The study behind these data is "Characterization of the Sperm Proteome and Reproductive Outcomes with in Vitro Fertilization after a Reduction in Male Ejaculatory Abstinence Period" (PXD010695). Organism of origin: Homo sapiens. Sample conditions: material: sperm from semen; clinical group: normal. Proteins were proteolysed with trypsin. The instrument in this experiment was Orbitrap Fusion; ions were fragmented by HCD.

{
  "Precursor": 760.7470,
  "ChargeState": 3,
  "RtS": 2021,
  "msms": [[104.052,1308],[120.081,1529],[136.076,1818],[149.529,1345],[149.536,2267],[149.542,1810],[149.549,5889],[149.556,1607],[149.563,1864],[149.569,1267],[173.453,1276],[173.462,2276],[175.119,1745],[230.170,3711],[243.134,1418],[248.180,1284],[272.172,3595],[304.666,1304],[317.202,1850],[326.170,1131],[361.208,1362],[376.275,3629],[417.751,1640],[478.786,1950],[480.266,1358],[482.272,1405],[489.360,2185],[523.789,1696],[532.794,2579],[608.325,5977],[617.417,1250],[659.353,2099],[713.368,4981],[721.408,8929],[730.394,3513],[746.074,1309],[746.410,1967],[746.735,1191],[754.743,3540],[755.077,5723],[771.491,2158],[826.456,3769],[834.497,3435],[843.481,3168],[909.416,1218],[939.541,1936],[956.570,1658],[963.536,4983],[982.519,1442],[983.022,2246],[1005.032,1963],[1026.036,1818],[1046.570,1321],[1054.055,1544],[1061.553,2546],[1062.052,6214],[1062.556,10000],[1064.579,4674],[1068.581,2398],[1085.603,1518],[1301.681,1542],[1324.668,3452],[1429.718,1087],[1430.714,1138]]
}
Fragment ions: 721.408 b4, 608.325 b3, 755.077 prec-NH3+++, 963.536 b6, 713.368 y6-NH3, 1064.579 b7, 826.456 y7-NH3, 230.170 cleaved tag, 272.172 y2, 754.743 prec-H2O+++, 730.394 y6, 1324.668 b9, 834.497 b5, 843.481 y7, 1068.581 y9-NH3, 983.022 y16++ M+1, 659.353 y11++, 1005.032 b15++, 478.786 y8++, 939.541 y8-NH3, 317.202 b1, 136.076 imm(Y), 175.119 y1, 956.570 y8, 1085.603 y9, 982.519 y16++, 243.134 LE internal, 480.266 b2, 1046.570 b7-H2O, 104.052 imm(M), 1430.714 y12-NH3 M+1, 1429.718 y12-NH3
Top candidate: [TMT6plex]-SYQILETMELLSQSRPR
Certainty: 99%
Runners-up: none found
PTMs: a TMT 6/10/11-plex tag on the N-terminus; Formula: C96[13C]4H167N26[15N]O31S; Calculated mass: 2279.2147 Da; Precursor error: +2.0 ppm; Cleavages seen: 13 of 16; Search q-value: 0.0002; Protein: Spermatogenesis-associated protein 31H1 (SPATA31H1, Q68DN1); Position in protein: 228-244; Measured neutral mass: 2279.219 Da; Order taken from the database: S12-R15